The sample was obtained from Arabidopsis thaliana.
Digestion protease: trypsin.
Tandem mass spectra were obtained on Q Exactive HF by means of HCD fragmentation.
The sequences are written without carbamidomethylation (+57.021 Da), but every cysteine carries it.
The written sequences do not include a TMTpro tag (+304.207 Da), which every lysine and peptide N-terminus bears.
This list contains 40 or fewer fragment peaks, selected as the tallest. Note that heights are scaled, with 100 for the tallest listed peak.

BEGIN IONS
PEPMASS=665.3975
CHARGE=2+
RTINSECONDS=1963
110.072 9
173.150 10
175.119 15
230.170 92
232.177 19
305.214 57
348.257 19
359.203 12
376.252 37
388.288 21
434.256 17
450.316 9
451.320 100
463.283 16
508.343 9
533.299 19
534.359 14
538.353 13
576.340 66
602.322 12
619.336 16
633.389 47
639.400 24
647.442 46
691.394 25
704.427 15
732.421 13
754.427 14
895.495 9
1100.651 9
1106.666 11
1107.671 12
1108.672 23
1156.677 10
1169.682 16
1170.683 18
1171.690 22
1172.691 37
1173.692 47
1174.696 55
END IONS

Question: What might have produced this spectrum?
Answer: ASIDTSK
Conf.: almost certain

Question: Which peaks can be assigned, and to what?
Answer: tag ion = 305.214, a1 = 348.257, b1 = 376.252, y5++ = 434.256, y1 = 451.320, b2 = 463.283, y2 = 538.353, y3 = 639.400, b4 = 691.394, y4 = 754.427